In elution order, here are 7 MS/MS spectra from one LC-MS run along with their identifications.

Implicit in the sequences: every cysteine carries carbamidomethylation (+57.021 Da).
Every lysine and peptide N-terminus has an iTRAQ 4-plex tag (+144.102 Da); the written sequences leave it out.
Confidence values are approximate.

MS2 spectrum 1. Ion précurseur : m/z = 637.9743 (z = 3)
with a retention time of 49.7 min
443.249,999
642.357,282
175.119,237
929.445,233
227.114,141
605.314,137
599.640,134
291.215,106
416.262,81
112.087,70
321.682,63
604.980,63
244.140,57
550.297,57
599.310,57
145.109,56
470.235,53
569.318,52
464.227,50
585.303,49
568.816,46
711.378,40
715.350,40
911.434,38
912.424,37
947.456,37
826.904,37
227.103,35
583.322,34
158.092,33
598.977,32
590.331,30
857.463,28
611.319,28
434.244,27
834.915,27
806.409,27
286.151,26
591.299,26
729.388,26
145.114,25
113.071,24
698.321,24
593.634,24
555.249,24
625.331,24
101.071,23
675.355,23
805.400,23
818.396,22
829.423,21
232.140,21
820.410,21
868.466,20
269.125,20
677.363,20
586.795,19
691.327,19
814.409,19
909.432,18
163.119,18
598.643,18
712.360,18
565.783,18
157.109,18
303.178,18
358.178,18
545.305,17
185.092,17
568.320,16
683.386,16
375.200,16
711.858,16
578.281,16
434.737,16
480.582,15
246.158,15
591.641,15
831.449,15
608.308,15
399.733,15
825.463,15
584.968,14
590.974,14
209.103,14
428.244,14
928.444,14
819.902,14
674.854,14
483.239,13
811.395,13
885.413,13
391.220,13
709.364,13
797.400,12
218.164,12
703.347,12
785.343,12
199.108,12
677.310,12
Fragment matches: 101.07 -> Q immonium, 112.09 -> R-NH3 immonium, 145.11 -> intact tag, 157.11 -> y1-H2O, 158.09 -> y1-NH3, 175.12 -> y1, 199.11 -> internal-PE-CO, 218.16 -> a1, 227.10 -> internal-PE, 244.14 -> internal-SR, 246.16 -> b1, 286.15 -> y2-NH3, 303.18 -> y2, 321.68 -> y5++, 358.18 -> b5-H3PO4++, 375.20 -> b2, 391.22 -> y6-NH3++, 399.73 -> y6++, 416.26 -> y3, 434.24 -> y7-H2O++, 434.74 -> y7-NH3++, 443.25 -> y7++, 470.24 -> internal-SRPE, 545.31 -> y4, 550.30 -> y9++, 586.80 -> b9-H3PO4++, 605.31 -> prec-H3PO4+++, 625.33 -> y5-NH3, 642.36 -> y5, 715.35 -> b5-H3PO4, 820.41 -> b13-H3PO4++, 868.47 -> y7-NH3, 929.45 -> b7-H3PO4
Leading candidate: TES(ph)RDVDSRPEIQR (98%)
Molecular formula: C71[13C]3H127N25[15N]O31P
Intensity explained: 59%
Protein: CKLF-like MARVEL transmembrane domain-containing protein 4 (Cmtm4, Q8CJ61)
Residues: 192-205
Precursor neutral mass: 1910.901 Da

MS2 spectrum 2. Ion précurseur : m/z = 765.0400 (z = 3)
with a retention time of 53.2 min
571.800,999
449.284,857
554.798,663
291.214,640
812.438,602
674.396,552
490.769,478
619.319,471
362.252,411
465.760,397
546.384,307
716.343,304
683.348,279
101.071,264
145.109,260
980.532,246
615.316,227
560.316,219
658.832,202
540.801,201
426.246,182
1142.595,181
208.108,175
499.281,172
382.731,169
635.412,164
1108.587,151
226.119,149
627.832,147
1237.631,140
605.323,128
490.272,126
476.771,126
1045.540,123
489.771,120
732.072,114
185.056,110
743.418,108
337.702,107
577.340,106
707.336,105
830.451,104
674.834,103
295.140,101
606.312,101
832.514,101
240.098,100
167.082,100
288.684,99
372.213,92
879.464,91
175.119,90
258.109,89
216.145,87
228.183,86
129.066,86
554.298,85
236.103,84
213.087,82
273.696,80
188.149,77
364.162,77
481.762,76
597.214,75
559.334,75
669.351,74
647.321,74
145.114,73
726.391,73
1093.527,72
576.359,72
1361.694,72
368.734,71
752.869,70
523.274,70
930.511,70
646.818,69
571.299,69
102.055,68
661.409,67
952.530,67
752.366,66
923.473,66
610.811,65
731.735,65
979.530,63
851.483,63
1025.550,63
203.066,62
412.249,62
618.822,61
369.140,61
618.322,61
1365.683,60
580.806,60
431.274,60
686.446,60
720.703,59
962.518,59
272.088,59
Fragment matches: 101.07 -> Q immonium, 102.06 -> E immonium, 145.11 -> intact tag, 188.15 -> a1, 216.15 -> b1, 226.12 -> internal-PQ, 240.10 -> internal-EQ-H2O, 258.11 -> internal-EQ, 291.21 -> y1, 337.70 -> y5++, 362.25 -> y2, 372.21 -> y6-H3PO4++, 382.73 -> b4++, 426.25 -> b5++, 431.27 -> y3-H2O, 449.28 -> y3, 481.76 -> b6-H2O++, 490.77 -> b6++, 554.80 -> b7++, 559.33 -> y4-H2O, 560.32 -> y4-NH3, 577.34 -> y4, 610.81 -> b8-NH3++, 618.32 -> internal-KESE, 619.32 -> b8++, 635.41 -> b3, 674.40 -> y5, 674.83 -> b9-NH3++, 683.35 -> b9++, 716.34 -> y12-H3PO4++, 743.42 -> y6-H3PO4, 830.45 -> y7-H3PO4, 851.48 -> b5, 952.53 -> a6, 962.52 -> b6-H2O, 980.53 -> b6, 1108.59 -> b7, 1237.63 -> b8, 1365.68 -> b9
Leading candidate: AFKESEQEQSS(ph)PQSAK (95%)
Molecular formula: C86[13C]9H154N24[15N]3O36P
Intensity explained: 52%
Protein: Leucine-rich repeat-containing protein 42 (Lrrc42, Q8R2U7)
Residues: 389-404
Precursor neutral mass: 2292.098 Da

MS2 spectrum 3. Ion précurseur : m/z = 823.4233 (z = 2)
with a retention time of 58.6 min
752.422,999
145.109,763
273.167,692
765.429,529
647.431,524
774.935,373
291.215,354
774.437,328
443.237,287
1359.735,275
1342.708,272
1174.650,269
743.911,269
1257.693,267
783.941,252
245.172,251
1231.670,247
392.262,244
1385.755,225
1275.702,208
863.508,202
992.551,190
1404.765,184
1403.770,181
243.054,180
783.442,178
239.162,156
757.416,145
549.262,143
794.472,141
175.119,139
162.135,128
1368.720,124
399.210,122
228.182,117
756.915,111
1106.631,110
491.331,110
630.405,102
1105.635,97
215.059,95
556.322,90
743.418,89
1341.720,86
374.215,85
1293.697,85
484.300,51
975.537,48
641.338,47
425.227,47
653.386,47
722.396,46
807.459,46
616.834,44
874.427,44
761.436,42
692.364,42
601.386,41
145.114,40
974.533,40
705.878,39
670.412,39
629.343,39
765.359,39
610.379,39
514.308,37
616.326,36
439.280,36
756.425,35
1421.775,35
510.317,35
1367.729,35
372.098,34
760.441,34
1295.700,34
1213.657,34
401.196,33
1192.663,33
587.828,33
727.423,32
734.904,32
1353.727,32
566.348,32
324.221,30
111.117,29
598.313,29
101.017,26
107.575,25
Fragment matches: 145.11 -> intact tag, 245.17 -> a1, 273.17 -> b1, 291.22 -> y1, 374.22 -> b2, 392.26 -> y2, 443.24 -> b3-H3PO4, 491.33 -> y3, 556.32 -> b4-H3PO4, 587.83 -> y9-H3PO4++, 630.41 -> y4-NH3, 647.43 -> y4, 774.44 -> prec-H3PO4++, 774.94 -> prec-H3PO4++ M+1, 863.51 -> y6, 974.53 -> y7-H2O, 975.54 -> y7-H2O M+1, 992.55 -> y7, 1105.64 -> y8, 1106.63 -> y8 M+1, 1174.65 -> y9-H3PO4, 1275.70 -> y10-H3PO4
Leading candidate: QTS(ph)IETDRVTK (99%)
Molecular formula: C60[13C]6H117N18[15N]2O26P
Intensity explained: 43%
Protein: Rab5 GDP/GTP exchange factor (Rabgef1, Q9JM13)
Residues: 130-140
Precursor neutral mass: 1644.832 Da

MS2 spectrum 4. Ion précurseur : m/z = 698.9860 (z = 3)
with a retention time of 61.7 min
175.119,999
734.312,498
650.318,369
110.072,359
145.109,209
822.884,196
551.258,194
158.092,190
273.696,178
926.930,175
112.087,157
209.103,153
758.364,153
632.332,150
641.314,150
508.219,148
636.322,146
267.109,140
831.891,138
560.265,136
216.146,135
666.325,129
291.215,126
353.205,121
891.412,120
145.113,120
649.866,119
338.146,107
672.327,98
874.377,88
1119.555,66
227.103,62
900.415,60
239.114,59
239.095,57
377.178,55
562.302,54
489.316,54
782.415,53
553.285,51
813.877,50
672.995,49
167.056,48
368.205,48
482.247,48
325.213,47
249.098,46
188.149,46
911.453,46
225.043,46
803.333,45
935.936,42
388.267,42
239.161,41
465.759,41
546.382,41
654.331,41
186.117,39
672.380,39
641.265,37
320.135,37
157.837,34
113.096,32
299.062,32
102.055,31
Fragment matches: 102.06 -> E immonium, 110.07 -> H immonium, 112.09 -> R-NH3 immonium, 145.11 -> intact tag, 158.09 -> y1-NH3, 175.12 -> y1, 188.15 -> a1, 216.15 -> b1, 227.10 -> internal-PE, 239.11 -> internal-HE-CO, 249.10 -> internal-HE-H2O, 267.11 -> internal-HE, 320.14 -> internal-HEA-H2O, 325.21 -> a2, 338.15 -> internal-HEA, 353.21 -> b2, 377.18 -> y3, 482.25 -> b3, 508.22 -> y4, 551.26 -> y10-H3PO4++, 553.29 -> b4, 562.30 -> b9++, 632.33 -> b11-H3PO4++, 636.32 -> b5-H2O, 654.33 -> b5, 666.33 -> prec-H3PO4+++, 734.31 -> y6, 758.36 -> y14-H3PO4++, 803.33 -> y7-H3PO4, 822.88 -> y15-H3PO4++, 874.38 -> y8-H3PO4, 891.41 -> y16-H3PO4++
Leading candidate: AHEATLEARAS(ph)PEMSDR (99%)
Molecular formula: C79[13C]3H136N26[15N]O33PS
Intensity explained: 64%
Protein: ELKS/Rab6-interacting/CAST family member 1 (Erc1, Q99MI1)
Residues: 720-736
Precursor neutral mass: 2093.936 Da

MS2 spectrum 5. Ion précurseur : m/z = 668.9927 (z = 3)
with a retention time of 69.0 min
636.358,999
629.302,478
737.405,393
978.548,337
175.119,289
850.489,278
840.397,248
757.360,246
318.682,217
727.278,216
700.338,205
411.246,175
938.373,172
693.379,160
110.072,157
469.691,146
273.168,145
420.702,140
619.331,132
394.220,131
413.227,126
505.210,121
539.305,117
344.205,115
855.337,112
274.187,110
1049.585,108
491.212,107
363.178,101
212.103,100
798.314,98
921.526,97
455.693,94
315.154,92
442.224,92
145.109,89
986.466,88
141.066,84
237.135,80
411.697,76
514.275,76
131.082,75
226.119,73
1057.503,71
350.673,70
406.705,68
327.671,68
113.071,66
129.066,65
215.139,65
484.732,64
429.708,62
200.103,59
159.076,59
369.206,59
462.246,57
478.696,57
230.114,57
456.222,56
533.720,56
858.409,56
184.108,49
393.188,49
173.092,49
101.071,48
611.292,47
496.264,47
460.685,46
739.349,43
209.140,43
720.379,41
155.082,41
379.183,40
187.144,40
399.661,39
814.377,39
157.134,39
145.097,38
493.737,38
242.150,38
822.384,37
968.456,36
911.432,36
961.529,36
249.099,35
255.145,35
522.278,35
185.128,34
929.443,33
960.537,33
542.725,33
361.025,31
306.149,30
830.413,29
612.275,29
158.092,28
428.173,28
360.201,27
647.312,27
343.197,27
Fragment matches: 101.07 -> Q immonium, 110.07 -> H immonium, 129.07 -> internal-AG, 131.08 -> internal-GT-CO, 141.07 -> internal-GT-H2O, 145.10 -> internal-TA-CO, 145.11 -> intact tag, 155.08 -> internal-TA-H2O, 157.13 -> internal-AL-CO, 158.09 -> y1-NH3, 159.08 -> internal-GT, 173.09 -> internal-TA, 175.12 -> y1, 185.13 -> internal-AL, 187.14 -> internal-LT-CO, 200.10 -> internal-AGA, 209.14 -> internal-HV-CO, 212.10 -> internal-AGT-H2O, 215.14 -> internal-LT, 226.12 -> internal-PQ, 230.11 -> internal-AGT, 237.14 -> internal-HV, 242.15 -> internal-GAL, 273.17 -> b1, 274.19 -> y2, 318.68 -> y5++, 343.20 -> internal-GALT, 344.21 -> b2, 360.20 -> y6-H2O++, 363.18 -> internal-PQH, 369.21 -> y6++, 394.22 -> y3-NH3, 411.25 -> y3, 413.23 -> b3-H3PO4, 462.25 -> internal-PQHV, 514.28 -> b4-H3PO4, 522.28 -> y4-NH3, 539.31 -> y4, 619.33 -> y5-NH3, 629.30 -> b5-H3PO4, 636.36 -> y5, 700.34 -> b6-H3PO4, 720.38 -> y6-NH3, 727.28 -> b5, 737.41 -> y6, 757.36 -> b7-H3PO4, 798.31 -> b6, 822.38 -> y16-H2O++, 850.49 -> y7, 855.34 -> b7, 858.41 -> b8-H3PO4, 921.53 -> y8, 929.44 -> b9-H3PO4, 938.37 -> b8-H2O, 960.54 -> y9-H2O, 961.53 -> y9-NH3, 978.55 -> y9, 986.47 -> b10-H3PO4, 1049.59 -> y10, 1057.50 -> b11-H3PO4
Leading candidate: QAS(ph)TDAGTAGALTPQHVR (90%); alternatively QAST(ph)DAGTAGALTPQHVR (5%)
Localization is not certain.
Molecular formula: C77[13C]3H134N26[15N]O31P
Intensity explained: 74%
Protein: Transcriptional coactivator YAP1 (Yap1, P46938)
Residues: 92-109
Precursor neutral mass: 2003.956 Da

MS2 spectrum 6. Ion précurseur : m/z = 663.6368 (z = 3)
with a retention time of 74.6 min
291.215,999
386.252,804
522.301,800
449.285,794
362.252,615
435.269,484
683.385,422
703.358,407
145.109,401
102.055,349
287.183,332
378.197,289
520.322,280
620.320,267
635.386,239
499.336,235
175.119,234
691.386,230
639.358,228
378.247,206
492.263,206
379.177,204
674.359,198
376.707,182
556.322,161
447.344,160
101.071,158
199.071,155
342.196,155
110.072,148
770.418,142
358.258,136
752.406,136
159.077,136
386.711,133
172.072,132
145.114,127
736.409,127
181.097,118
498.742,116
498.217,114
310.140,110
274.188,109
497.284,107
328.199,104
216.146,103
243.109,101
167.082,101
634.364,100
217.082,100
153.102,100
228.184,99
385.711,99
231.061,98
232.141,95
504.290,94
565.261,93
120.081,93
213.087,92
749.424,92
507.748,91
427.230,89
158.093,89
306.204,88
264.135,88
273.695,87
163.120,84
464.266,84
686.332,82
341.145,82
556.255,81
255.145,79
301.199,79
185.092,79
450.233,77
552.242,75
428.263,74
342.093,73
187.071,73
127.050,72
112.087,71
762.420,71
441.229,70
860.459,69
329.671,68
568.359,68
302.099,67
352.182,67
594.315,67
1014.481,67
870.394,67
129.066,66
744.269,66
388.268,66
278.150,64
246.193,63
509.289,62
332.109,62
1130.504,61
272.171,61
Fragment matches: 102.06 -> E immonium, 145.11 -> intact tag, 216.15 -> b1, 243.11 -> internal-AGN, 274.19 -> y1-NH3, 287.18 -> b2, 291.22 -> y1, 302.10 -> internal-DDA, 332.11 -> internal-DSE, 358.26 -> a3, 362.25 -> y2, 386.25 -> b3, 449.29 -> y3, 499.34 -> b4, 520.32 -> y4, 568.36 -> b5-H3PO4, 634.36 -> y5, 674.36 -> y6-NH3, 683.39 -> b6-H3PO4, 691.39 -> y6, 762.42 -> y7, 770.42 -> b7-H3PO4, 1014.48 -> b9-H3PO4
Leading candidate: AAVLS(ph)DSEDDAGNASAK (98%)
Molecular formula: C72[13C]6H130N21[15N]2O35P
Intensity explained: 40%
Protein: Protein IWS1 homolog (Iws1, Q8C1D8)
Residues: 339-355
Precursor neutral mass: 1987.889 Da

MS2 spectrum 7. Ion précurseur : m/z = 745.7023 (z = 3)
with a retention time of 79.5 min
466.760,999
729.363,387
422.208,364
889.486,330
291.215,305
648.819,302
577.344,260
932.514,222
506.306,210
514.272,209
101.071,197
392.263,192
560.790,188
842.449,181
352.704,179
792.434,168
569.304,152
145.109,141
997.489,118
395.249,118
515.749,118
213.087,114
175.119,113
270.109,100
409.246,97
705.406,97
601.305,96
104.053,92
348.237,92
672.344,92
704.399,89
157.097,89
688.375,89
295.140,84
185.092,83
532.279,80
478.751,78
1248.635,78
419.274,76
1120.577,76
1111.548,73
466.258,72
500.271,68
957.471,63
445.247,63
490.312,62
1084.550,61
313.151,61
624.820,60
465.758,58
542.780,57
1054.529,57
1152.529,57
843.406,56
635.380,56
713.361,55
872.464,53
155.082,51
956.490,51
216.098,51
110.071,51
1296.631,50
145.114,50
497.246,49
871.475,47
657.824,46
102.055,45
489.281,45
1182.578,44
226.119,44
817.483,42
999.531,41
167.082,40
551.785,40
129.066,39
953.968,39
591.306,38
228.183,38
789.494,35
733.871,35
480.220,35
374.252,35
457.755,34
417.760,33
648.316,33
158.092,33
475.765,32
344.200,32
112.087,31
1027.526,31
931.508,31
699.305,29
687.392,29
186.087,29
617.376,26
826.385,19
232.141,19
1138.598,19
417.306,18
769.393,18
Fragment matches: 101.07 -> Q immonium, 104.05 -> M immonium, 145.11 -> intact tag, 157.10 -> internal-PS-CO, 158.09 -> internal-GQ-CO, 167.08 -> internal-PS-H2O, 185.09 -> internal-PS, 186.09 -> internal-GQ, 216.10 -> internal-SQ, 226.12 -> internal-QP, 291.22 -> y1, 295.14 -> internal-QPS-H2O, 313.15 -> internal-QPS, 344.20 -> y5-H2O++, 352.70 -> b4-H3PO4++, 374.25 -> y2-H2O, 392.26 -> y2, 409.25 -> b5-H3PO4++, 417.31 -> b1, 445.25 -> y7++, 466.76 -> b6-H3PO4++, 489.28 -> y3-NH3, 500.27 -> y8-H2O++, 506.31 -> y3, 515.75 -> b6++, 532.28 -> b7-H3PO4++, 560.79 -> b8-H3PO4++, 577.34 -> y4, 624.82 -> b9-H3PO4++, 635.38 -> b3, 687.39 -> y5-H2O, 688.38 -> y5-NH3, 704.40 -> b4-H3PO4, 705.41 -> y5, 792.43 -> y6, 817.48 -> b5-H3PO4, 871.48 -> y7-H2O, 872.46 -> y7-NH3, 889.49 -> y7, 932.51 -> b6-H3PO4, 999.53 -> y8-H2O, 1120.58 -> b8-H3PO4, 1248.64 -> b9-H3PO4
Leading candidate: KSMS(ph)LDMGQPSQANTK (98%)
Molecular formula: C81[13C]9H156N24[15N]3O32PS2
Intensity explained: 55%
Protein: Neurofibromin (Nf1, Q04690)
Residues: 2522-2537
Precursor neutral mass: 2234.085 Da

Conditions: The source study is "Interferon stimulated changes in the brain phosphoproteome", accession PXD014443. The specimen is from Mus musculus. Sample conditions: material: primary astrocytes; extract: singly phosphorylated peptides; fraction: 2. Proteins were proteolysed with trypsin. Mass spectrometer: Q Exactive.